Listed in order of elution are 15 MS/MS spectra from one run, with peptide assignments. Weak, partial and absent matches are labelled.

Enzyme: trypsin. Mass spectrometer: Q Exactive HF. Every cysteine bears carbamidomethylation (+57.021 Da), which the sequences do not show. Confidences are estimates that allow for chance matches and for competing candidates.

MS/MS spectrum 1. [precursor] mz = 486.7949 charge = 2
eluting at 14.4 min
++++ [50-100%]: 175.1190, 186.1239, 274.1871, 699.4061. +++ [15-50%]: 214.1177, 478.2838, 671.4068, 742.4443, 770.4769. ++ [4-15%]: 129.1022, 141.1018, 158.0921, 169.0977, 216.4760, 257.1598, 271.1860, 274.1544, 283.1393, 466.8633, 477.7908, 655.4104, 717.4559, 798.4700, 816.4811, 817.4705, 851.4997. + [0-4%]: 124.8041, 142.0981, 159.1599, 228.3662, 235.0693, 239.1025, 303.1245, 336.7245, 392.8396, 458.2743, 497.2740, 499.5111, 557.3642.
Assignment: not identified

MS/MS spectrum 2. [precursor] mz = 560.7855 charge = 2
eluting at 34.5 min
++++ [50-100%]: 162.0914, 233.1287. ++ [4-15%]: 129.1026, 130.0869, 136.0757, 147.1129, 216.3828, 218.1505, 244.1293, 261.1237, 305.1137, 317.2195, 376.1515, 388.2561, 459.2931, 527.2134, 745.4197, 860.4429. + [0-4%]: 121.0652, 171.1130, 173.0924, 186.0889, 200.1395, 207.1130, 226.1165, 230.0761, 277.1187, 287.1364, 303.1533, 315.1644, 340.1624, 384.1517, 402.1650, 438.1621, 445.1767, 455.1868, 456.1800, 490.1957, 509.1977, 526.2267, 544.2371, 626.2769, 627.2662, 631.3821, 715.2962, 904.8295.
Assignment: (+26)-AYDNATAAVAK - 0.90
PTMs: an acetaldehyde adduct on the N-terminus; Error: +0.4 ppm; Matched intensity: 65%; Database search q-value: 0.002; Residues whose order the peaks leave open: A1-Y2, A5-T6
Assigned peaks:
147.1129  y1
218.1505  y2
317.2195  y3
388.2561  y4
459.2931  y5
631.3821  y7
745.4197  y8
860.4429  y9
261.1237  b2
376.1515  b3
490.1957  b4
129.1026  y1-H2O
130.0869  y1-NH3
200.1395  y2-H2O
233.1287  a2
171.1130  int AV
173.0924  int AT
186.0889  int NA
230.0761  int DN
244.1293  int ATA
287.1364  int NAT
315.1644  int ATAA
402.1650  int DNAT
136.0757  imm Y

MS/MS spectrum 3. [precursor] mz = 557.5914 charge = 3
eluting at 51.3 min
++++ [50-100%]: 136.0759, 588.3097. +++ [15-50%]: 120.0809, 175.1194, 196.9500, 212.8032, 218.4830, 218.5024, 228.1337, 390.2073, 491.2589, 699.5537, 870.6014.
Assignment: GLYGGPSYCGAPTSQR - 0.90
PTMs: only the fixed ones; Error: +0.3 ppm; Matched intensity: 58%; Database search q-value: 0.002; Specificity: one end was not made by the enzyme; Residues whose order the peaks leave open: G1-A11, S14-Q15
Assigned peaks:
175.1194  y1
390.2073  y3
491.2589  y4
588.3097  y5
136.0759  imm Y

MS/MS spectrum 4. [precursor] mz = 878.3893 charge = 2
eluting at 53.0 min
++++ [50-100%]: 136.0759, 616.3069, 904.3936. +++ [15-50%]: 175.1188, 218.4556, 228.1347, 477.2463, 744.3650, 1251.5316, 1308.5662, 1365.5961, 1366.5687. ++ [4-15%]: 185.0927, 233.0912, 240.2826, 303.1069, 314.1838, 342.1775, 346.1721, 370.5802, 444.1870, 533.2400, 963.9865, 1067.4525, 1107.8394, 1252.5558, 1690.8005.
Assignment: GGLYGGPSYCGAPTS(fo)QR - 0.65; or GGLYGGPSYCGAPT(fo)SQR - 0.25
The site of the modification is ambiguous.
Assigned peaks (top candidate):
175.1188  y1
616.3069  y5
744.3650  y7
904.3936  y8
1067.4525  y9
1251.5316  y11
1308.5662  y12
1365.5961  y13
228.1347  b3
444.1870  y8-NH3^2
185.0927  int PS
136.0759  imm Y

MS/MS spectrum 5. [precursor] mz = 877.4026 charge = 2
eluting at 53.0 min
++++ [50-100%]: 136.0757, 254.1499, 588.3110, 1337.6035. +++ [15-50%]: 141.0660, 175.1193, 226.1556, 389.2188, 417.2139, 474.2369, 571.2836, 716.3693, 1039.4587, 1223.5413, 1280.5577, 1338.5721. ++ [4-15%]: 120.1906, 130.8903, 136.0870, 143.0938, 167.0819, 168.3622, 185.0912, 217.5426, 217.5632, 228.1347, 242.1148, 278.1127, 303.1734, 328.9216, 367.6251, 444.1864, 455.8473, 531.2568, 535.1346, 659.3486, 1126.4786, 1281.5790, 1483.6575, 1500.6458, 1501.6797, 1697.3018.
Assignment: (+26)-GGLYGGPSYCGAPTSQR - 0.90
PTMs: an acetaldehyde adduct on the N-terminus; Error: +1.0 ppm; Matched intensity: 81%; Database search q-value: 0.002; Residues whose order the peaks leave open: G1-G2, Y9-C10, P13-S15
Assigned peaks:
175.1193  y1
303.1734  y2
588.3110  y5
659.3486  y6
716.3693  y7
1039.4587  y9
1126.4786  y10
1223.5413  y11
1280.5577  y12
1337.6035  y13
1500.6458  y14
141.0660  b2
254.1499  b3
417.2139  b4
474.2369  b5
531.2568  b6
571.2836  y5-NH3
226.1556  a3
389.2188  a4
167.0819  int PS-H2O
185.0912  int PS
242.1148  int GPS
278.1127  int YGG
136.0757  imm Y

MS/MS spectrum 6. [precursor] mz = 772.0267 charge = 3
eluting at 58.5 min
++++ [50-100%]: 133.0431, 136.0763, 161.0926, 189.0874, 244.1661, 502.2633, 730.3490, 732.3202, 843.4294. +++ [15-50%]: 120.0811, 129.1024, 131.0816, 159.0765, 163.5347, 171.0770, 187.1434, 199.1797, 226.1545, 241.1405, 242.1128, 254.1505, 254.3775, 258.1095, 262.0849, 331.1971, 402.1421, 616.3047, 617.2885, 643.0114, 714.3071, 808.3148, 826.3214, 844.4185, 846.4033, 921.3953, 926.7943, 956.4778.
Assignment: TSSADGGSYICTGTLLNNGNSPK - 0.90
PTMs: only the fixed ones; Error: +1.7 ppm; Matched intensity: 64%; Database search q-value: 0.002; Specificity: one end was not made by the enzyme; Residues whose order the peaks leave open: T1-S2, S3-Y9, I10-L15, G19-N20, P22-K23
Assigned peaks:
244.1661  y2
331.1971  y3
502.2633  y5
616.3047  y6
730.3490  y7
843.4294  y8
189.0874  b2
826.3214  b9
129.1024  y1-H2O
226.1545  y2-H2O
171.0770  b2-H2O
258.1095  b3-H2O
808.3148  b9-H2O
921.3953  b10-H2O
161.0926  a2
131.0816  int SA-CO
159.0765  int SA
262.0849  int CT
133.0431  imm C(cam)
136.0763  imm Y

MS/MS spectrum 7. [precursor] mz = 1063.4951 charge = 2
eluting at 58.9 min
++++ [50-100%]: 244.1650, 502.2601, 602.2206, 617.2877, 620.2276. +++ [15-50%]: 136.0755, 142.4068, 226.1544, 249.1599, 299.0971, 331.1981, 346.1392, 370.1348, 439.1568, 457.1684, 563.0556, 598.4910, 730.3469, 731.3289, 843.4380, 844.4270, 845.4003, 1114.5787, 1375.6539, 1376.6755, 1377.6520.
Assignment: SADGGSYICTGTLLNNGNSPK - 0.90
PTMs: only the fixed ones; Error: +0.5 ppm; Matched intensity: 53%; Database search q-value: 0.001; Specificity: one end was not made by the enzyme; Residues whose order the peaks leave open: S1-I8, C9-T10, G11-L13, G17-N18, P20-K21
Assigned peaks:
244.1650  y2
331.1981  y3
502.2601  y5
730.3469  y7
843.4380  y8
1114.5787  y11
1375.6539  y13
226.1544  y2-H2O
370.1348  b5-H2O
457.1684  b6-H2O
620.2276  b7-H2O
136.0755  imm Y

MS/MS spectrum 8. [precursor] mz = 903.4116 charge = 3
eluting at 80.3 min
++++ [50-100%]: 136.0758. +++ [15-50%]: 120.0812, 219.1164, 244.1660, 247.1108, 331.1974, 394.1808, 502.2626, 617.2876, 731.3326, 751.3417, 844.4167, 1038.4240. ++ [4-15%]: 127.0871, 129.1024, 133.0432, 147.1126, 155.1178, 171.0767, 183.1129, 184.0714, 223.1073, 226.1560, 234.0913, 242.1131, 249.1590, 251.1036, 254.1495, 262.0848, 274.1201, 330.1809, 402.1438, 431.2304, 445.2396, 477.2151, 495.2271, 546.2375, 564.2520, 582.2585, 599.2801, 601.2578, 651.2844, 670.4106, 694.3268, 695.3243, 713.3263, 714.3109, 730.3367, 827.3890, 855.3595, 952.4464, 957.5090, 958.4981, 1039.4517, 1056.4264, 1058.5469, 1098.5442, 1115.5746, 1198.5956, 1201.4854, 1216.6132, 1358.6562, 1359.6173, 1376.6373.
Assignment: M(ox)VFTSSADGGSYICTGTLLNN(deam)GNSPK - 0.99
PTMs: oxidation on M1 and deamidation on N21; Error: +0.9 ppm; Matched intensity: 84%; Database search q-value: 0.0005; Residues whose order the peaks leave open: M1-V2, S6-D8, G9-S11, Y12-I13
Assigned peaks:
147.1126  y1
244.1660  y2
331.1974  y3
445.2396  y4
502.2626  y5
617.2876  y6
731.3326  y7
844.4167  y8
957.5090  y9
1058.5469  y10
1115.5746  y11
1216.6132  y12
1376.6373  y13
247.1108  b2
394.1808  b3
495.2271  b4
582.2585  b5
855.3595  b8
1056.4264  b11
129.1024  y1-H2O
226.1560  y2-H2O
599.2801  y6-H2O
713.3263  y7-H2O
714.3109  y7-NH3
827.3890  y8-NH3
1098.5442  y11-NH3
1198.5956  y12-H2O
1359.6173  y13-NH3
183.1129  b2-CH4SO
330.1809  b3-CH4SO
431.2304  b4-CH4SO
477.2151  b4-H2O
564.2520  b5-H2O
651.2844  b6-H2O
1038.4240  b11-H2O
1201.4854  b12-H2O
219.1164  a2
223.1073  int SY-CO
234.0913  int CT-CO
251.1036  int SY
262.0848  int CT
274.1201  int IC
120.0812  imm F
133.0432  imm C(cam)
136.0758  imm Y

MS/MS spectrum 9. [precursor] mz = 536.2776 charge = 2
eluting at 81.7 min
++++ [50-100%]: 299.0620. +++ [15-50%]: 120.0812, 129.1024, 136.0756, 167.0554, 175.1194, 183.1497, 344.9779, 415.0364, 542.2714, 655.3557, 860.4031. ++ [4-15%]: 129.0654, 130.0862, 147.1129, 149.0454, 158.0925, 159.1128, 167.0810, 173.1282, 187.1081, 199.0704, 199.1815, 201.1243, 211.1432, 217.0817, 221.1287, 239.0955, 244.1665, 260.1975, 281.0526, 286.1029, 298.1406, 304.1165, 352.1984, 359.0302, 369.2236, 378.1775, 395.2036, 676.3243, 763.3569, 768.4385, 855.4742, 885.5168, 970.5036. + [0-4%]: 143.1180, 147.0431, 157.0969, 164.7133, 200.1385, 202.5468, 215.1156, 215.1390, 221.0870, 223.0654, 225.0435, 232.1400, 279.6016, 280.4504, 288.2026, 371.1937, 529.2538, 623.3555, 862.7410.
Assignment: TN(deam)SILFYGR - 0.99
PTMs: deamidation on N2; Error: +0.9 ppm; Matched intensity: 31%; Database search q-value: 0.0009; Residues whose order the peaks leave open: none
Assigned peaks:
175.1194  y1
232.1400  y2
395.2036  y3
542.2714  y4
655.3557  y5
768.4385  y6
855.4742  y7
970.5036  y8
217.0817  b2
304.1165  b3
158.0925  y1-NH3
215.1156  y2-NH3
378.1775  y3-NH3
199.0704  b2-H2O
286.1029  b3-H2O
120.0812  imm F
136.0756  imm Y

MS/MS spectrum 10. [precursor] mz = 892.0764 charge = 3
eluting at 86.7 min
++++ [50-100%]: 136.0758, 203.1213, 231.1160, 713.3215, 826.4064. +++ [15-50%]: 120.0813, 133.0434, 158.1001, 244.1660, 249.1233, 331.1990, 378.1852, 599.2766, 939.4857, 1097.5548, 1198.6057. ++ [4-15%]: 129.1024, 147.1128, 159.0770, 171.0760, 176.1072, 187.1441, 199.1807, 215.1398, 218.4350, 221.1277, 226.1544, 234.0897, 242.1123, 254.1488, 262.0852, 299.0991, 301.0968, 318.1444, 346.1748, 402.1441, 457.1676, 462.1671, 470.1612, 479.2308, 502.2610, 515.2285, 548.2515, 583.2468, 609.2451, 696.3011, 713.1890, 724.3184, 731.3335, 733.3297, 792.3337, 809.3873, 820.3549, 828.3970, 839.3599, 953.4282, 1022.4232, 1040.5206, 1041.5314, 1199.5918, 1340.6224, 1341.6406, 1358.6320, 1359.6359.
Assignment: MVFTSSADGGSYICTGTLLNN(-nh3)GNSPK - 0.65; or MVFTSSADGGSYICTGTLLN(-nh3)NGNSPK - 0.05; or none of these - 0.30
The site of the modification is ambiguous.
Assigned peaks (top candidate):
147.1128  y1
244.1660  y2
331.1990  y3
502.2610  y5
599.2766  y6
713.3215  y7
826.4064  y8
939.4857  y9
1097.5548  y11
1198.6057  y12
1358.6320  y13
231.1160  b2
378.1852  b3
479.2308  b4
839.3599  b8
129.1024  y1-H2O
226.1544  y2-H2O
696.3011  y7-NH3
809.3873  y8-NH3
1340.6224  y13-H2O
548.2515  b5-H2O
1022.4232  b11-H2O
203.1213  a2
159.0770  int SA
187.1441  int TL-CO
215.1398  int TL
221.1277  int FT-CO
234.0897  int CT-CO
249.1233  int FT
262.0852  int CT
120.0813  imm F
133.0434  imm C(cam)
136.0758  imm Y
1359.6359  y13 iso1

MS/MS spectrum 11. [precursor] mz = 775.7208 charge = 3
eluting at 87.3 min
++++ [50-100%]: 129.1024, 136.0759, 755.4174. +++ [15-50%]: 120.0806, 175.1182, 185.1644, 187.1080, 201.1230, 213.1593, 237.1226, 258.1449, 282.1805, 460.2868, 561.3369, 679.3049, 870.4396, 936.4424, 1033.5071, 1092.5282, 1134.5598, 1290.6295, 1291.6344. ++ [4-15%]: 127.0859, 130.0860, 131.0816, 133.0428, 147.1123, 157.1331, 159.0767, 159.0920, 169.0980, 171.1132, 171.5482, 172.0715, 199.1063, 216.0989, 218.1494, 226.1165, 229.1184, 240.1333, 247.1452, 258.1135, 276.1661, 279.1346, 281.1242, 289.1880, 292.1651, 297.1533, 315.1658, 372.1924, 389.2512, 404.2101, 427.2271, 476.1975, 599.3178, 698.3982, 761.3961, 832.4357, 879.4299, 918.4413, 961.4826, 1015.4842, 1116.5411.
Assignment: KYSQGN(deam)VSAVGVTYDGHTALTR - 0.90; or KYSQ(deam)GNVSAVGVTYDGHTALTR - 0.10
The site of the modification is ambiguous.
PTMs: deamidation on N6; Error: +0.4 ppm; Matched intensity: 59%; Residues whose order the peaks leave open: K1-Y2, S3-N6, V7-A9
Assigned peaks (top candidate):
175.1182  y1
276.1661  y2
389.2512  y3
460.2868  y4
561.3369  y5
698.3982  y6
755.4174  y7
870.4396  y8
1033.5071  y9
1134.5598  y10
1290.6295  y12
292.1651  b2
679.3049  b6
936.4424  b9
1092.5282  b11
1015.4842  y9-H2O
1116.5411  y10-H2O
918.4413  b9-H2O
131.0816  int SA-CO
159.0767  int SA
169.0980  int VS-H2O
171.1132  int AV
187.1080  int VS
201.1230  int VT
216.0989  int SQ
240.1333  int VSA-H2O
258.1449  int VSA
315.1658  int SAVG
136.0759  imm Y
1291.6344  y12 iso1

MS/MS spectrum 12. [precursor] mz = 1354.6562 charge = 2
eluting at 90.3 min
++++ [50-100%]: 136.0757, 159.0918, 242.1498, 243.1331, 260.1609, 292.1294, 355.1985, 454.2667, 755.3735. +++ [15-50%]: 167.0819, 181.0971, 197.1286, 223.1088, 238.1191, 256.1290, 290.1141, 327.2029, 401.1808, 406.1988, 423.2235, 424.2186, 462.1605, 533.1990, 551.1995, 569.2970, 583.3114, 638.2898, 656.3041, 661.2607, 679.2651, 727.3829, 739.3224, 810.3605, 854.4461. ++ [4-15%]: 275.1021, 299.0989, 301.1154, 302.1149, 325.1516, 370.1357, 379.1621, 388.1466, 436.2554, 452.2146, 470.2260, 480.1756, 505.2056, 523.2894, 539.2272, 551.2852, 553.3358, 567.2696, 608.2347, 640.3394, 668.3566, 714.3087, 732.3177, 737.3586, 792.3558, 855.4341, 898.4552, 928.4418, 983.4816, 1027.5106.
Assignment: VDWPSAVVEGGSSGSGLLTVAGDGSYQL - 0.90
PTMs: none; Error: +0.1 ppm; Matched intensity: 60%; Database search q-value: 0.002; Specificity: one end was not made by the enzyme; Residues whose order the peaks leave open: V1-W3, P4-A6, G10-V20, G22-D23, G24-S25, Q27-L28
Assigned peaks:
260.1609  y2
423.2235  y3
567.2696  y5
739.3224  y7
810.3605  y8
401.1808  b3
656.3041  b6
755.3735  b7
854.4461  b8
983.4816  b9
242.1498  y2-H2O
243.1331  y2-NH3
406.1988  y3-NH3
792.3558  y8-H2O
638.2898  b6-H2O
737.3586  b7-H2O
238.1191  int PSA-H2O
256.1290  int PSA
301.1154  int AGDG
355.1985  int PSAV
379.1621  int SYQ
454.2667  int PSAVV
583.3114  int PSAVVE
136.0757  imm Y
159.0918  imm W

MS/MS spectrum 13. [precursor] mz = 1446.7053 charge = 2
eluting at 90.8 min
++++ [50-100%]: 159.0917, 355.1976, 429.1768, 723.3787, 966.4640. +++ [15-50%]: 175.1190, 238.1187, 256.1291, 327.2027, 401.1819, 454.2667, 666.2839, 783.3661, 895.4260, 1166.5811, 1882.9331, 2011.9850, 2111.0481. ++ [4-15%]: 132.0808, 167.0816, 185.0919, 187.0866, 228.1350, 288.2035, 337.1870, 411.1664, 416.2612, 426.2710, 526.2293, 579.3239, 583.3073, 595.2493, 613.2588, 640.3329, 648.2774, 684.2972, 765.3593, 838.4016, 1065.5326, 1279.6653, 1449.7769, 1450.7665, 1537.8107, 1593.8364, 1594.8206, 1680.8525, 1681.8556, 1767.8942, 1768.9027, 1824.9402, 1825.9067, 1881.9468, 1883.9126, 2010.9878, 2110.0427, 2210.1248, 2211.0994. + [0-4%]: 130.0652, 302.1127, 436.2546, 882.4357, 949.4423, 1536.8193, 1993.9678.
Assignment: (fo)-VDWPSAVVEGGSSGSGLLTVAGDGSYQLR - 0.85; or none of these - 0.15
PTMs: formylation on the N-terminus; Error: +0.8 ppm; Matched intensity: 85%; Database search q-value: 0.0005; Residues whose order the peaks leave open: V1-W3, G14-S15, G16-L17, G24-S25
Assigned peaks:
175.1190  y1
288.2035  y2
416.2612  y3
579.3239  y4
723.3787  y6
838.4016  y7
895.4260  y8
966.4640  y9
1065.5326  y10
1166.5811  y11
1279.6653  y12
1449.7769  y14
1593.8364  y16
1680.8525  y17
1767.8942  y18
1881.9468  y20
2010.9878  y21
2110.0427  y22
429.1768  b3
526.2293  b4
613.2588  b5
684.2972  b6
783.3661  b7
882.4357  b8
949.4423  y9-NH3
411.1664  b3-H2O
595.2493  b5-H2O
666.2839  b6-H2O
765.3593  b7-H2O
401.1819  a3
167.0816  int PS-H2O
185.0919  int PS
228.1350  int VAG
238.1187  int PSA-H2O
256.1291  int PSA
302.1127  int DW
355.1976  int PSAV
454.2667  int PSAVV
583.3073  int PSAVVE
159.0917  imm W
1681.8556  y17 iso1
1768.9027  y18 iso1
2011.9850  y21 iso1
2111.0481  y22 iso1

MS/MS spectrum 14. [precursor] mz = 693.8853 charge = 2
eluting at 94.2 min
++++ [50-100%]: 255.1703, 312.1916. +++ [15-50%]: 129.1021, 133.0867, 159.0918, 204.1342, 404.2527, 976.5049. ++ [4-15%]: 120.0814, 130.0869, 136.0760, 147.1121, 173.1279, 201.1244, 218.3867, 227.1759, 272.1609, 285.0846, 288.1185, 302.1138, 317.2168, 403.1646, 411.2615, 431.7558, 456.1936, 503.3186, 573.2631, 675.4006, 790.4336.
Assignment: (fo)-ILGVWDTAVSLGK - 0.90
PTMs: formylation on the N-terminus; Error: +0.4 ppm; Matched intensity: 87%; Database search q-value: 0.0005; Residues whose order the peaks leave open: I1-L2, T7-A8
Assigned peaks:
147.1121  y1
204.1342  y2
317.2168  y3
404.2527  y4
503.3186  y5
675.4006  y7
790.4336  y8
976.5049  y9
255.1703  b2
312.1916  b3
411.2615  b4
129.1021  y1-H2O
130.0869  y1-NH3
227.1759  a2
173.1279  int SL-CO
201.1244  int SL
272.1609  int TAV
288.1185  int DTA
302.1138  int WD
159.0918  imm W

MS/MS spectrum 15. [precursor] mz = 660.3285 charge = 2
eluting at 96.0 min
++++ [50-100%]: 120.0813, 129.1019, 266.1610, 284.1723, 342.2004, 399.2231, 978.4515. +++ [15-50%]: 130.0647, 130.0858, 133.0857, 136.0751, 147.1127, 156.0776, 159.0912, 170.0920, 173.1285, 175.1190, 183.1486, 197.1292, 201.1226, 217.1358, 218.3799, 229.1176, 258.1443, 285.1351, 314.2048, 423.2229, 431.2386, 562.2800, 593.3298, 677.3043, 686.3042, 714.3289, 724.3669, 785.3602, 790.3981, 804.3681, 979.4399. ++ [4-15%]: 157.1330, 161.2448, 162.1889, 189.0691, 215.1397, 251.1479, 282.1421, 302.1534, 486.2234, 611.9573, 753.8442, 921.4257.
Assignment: (fo)-SIIGMIDMFHK - 0.90
PTMs: formylation on the N-terminus; Error: +0.8 ppm; Matched intensity: 57%; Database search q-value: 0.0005; Residues whose order the peaks leave open: S1-I2, M5-I6
Assigned peaks:
147.1127  y1
284.1723  y2
431.2386  y3
562.2800  y4
677.3043  y5
921.4257  y7
978.4515  y8
229.1176  b2
342.2004  b3
399.2231  b4
129.1019  y1-H2O
130.0858  y1-NH3
266.1610  y2-H2O
201.1226  a2
314.2048  a3
189.0691  int GM
285.1351  int FH
302.1534  int IGM
120.0813  imm F